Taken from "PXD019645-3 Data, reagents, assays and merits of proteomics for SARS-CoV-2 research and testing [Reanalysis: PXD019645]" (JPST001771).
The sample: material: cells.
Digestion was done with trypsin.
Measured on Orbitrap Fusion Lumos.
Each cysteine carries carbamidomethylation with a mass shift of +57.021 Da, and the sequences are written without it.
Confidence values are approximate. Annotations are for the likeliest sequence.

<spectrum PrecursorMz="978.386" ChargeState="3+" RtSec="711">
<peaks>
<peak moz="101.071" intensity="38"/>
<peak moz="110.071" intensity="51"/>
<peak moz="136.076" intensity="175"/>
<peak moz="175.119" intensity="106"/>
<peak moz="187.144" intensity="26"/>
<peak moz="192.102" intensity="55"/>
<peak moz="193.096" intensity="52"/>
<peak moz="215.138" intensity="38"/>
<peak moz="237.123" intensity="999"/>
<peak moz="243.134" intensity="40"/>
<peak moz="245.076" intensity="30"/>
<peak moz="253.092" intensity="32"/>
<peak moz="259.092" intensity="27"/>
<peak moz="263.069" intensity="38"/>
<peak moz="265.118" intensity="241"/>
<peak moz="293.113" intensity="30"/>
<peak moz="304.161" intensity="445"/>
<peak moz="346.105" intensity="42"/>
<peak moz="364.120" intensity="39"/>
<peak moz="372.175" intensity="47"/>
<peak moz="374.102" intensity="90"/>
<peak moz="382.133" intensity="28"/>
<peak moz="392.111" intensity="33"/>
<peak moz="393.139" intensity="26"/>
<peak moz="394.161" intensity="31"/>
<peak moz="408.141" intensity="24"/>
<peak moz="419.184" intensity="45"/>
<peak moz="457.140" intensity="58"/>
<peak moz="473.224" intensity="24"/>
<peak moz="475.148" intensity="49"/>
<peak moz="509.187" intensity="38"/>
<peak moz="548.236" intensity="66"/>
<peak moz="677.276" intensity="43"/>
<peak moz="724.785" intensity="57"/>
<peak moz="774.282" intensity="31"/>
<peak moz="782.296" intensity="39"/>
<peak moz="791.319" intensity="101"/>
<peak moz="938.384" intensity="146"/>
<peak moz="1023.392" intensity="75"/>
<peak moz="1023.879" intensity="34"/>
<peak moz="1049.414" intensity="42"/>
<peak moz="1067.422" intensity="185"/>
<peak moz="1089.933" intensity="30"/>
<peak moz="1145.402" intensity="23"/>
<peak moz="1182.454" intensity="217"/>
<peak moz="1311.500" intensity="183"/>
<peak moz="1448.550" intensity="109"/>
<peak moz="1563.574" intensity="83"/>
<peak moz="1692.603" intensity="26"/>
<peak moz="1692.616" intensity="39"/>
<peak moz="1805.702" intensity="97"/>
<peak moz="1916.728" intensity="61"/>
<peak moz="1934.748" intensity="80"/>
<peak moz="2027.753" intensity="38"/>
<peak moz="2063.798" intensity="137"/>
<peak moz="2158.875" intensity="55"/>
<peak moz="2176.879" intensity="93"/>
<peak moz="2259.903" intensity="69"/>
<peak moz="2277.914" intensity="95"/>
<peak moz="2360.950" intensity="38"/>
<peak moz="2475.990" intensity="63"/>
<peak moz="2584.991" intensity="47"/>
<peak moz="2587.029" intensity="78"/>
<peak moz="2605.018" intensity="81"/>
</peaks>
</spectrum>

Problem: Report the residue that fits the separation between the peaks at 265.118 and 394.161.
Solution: The observed gap, 129.043, agrees with the residue mass of glutamate (E), 129.043.

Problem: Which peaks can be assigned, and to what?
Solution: y1 (175.119) | y2 (304.161) | y3 (419.184) | y4 (548.236) | y5 (677.276) | y6 (791.319) | y7 (938.384) | y8 (1067.422) | y9 (1182.454) | y10 (1311.500) | y11 (1448.550) | y11++ (724.785) | y12 (1563.574) | y12++ (782.296) | y13 (1692.616) | y14 (1805.702) | y15 (1934.748) | y16 (2063.798) | y17 (2176.879) | y18 (2277.914) | b2 (265.118) | b3 (394.161) | b4 (509.187) | y6-NH3 (774.282) | y8-H2O (1049.414) | y15-H2O (1916.728) | y16-H2O++ (1023.392) | y16-NH3++ (1023.879) | y17-H2O (2158.875) | y18-H2O (2259.903) | y19-CH4SO (2360.950) | y20-CH4SO (2475.990) | y21-CH4SO (2605.018) | a2 (237.123) | TL-CO internal (187.144) | TL internal (215.138) | LE internal (243.134) | ED internal (245.076) | DH internal (253.092) | EE internal (259.092) | DM[+15.9949] internal (263.069) | YE internal (293.113) | LEE internal (372.175) | EDM[+15.9949]-H2O internal (374.102) | EDH internal (382.133) | EDM[+15.9949] internal (392.111) | YED internal (408.141) | TLEE internal (473.224) | Imm-H (110.071) | Imm-Y (136.076)

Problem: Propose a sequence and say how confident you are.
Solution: TYEDM[+15.9949]TLEELEDHEDEFNEEDER - very high

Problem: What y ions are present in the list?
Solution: y1, y2, y3, y4, y5, y6, y7, y8, y9, y10, y11, y12, y13, y14, y15, y16, y17 and y18.